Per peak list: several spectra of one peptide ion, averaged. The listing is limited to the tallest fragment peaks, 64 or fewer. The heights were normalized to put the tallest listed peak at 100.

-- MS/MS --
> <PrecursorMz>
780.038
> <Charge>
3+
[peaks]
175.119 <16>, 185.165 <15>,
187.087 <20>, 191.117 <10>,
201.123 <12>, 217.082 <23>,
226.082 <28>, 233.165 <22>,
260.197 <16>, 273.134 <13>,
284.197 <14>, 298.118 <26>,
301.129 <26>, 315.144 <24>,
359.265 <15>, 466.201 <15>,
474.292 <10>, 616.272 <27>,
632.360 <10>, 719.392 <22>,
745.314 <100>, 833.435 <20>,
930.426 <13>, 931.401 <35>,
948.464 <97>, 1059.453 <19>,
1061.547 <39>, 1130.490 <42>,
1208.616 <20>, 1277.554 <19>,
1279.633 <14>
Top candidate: HYSVEEWQAFIN(+0.98)NSSADVLK (confidence 90%) or HYSVEEWQAFINN(+0.98)SSADVLK (confidence 10%)
Chemical formula: C105H152N26O35; Calculated mass: 2337.0913 Da; Share of listed intensity explained: 73%; Backbone bonds with an ion: 14 of 19; Species: Escherichia coli
Fragment annotation for the first candidate: 260.20 -> y2, 359.27 -> y3, 474.29 -> y4, 632.36 -> y6, 719.39 -> y7, 833.44 -> y8, 948.46 -> y9, 1061.55 -> y10, 1208.62 -> y11, 301.13 -> b2, 616.27 -> b5, 745.31 -> b6, 931.40 -> b7, 466.20 -> b7++, 1059.45 -> b8, 1130.49 -> b9, 1277.55 -> b10, 273.13 -> a2, 315.14 -> internal WQ

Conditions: The sample derives from Escherichia coli. Fragmentation method: HCD.